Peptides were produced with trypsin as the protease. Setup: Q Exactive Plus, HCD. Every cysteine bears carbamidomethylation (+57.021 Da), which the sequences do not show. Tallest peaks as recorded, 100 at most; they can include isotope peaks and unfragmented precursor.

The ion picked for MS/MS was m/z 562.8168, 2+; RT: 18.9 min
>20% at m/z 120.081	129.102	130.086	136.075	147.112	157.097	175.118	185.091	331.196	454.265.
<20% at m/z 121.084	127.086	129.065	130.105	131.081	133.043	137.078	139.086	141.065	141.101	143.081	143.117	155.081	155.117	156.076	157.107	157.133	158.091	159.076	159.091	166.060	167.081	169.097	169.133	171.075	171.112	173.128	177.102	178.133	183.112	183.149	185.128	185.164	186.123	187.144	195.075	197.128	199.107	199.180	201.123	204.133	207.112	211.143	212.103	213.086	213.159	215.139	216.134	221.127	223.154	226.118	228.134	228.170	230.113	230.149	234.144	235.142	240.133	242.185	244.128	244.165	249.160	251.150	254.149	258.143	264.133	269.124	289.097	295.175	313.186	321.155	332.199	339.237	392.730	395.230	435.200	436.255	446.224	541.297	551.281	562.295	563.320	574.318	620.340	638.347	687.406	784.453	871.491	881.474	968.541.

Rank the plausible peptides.
GVPSPLKDPSK (prob. 0.99)

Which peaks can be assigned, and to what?
129.102 -> a2, 130.086 -> y1-17, 130.105 -> a2 isotope, 139.086 -> b2-18, 147.112 -> y1, 157.097 -> b2, 167.081 -> internal PS-18, 169.133 -> internal VP-28, 183.149 -> internal PL-28, 185.091 -> internal PS, 197.128 -> internal VP, 211.143 -> internal PL, 213.086 -> internal DP, 216.134 -> y2-18, 234.144 -> y2, 242.185 -> internal LK, 244.128 -> internal KD, 254.149 -> b3, 313.186 -> y3-18, 331.196 -> y3, 332.199 -> y3 isotope, 339.237 -> internal PLK, 392.730 -> y7^2+, 395.230 -> internal PSPL, 446.224 -> y4, 454.265 -> internal PLKD, 574.318 -> y5, 638.347 -> internal PSPLKD, 687.406 -> y6, 784.453 -> y7, 871.491 -> y8, 968.541 -> y9

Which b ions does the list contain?
b2 and b3.

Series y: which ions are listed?
y1, y2, y3, y4, y5, y6, y7, y8 and y9.

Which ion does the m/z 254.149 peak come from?
The ion b3 gives the peak at m/z 254.149; it corresponds to the first 3 residues (GVP), charge 1+.

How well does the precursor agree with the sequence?
The deviation from the calculated m/z of 562.8191 is -4.2 ppm.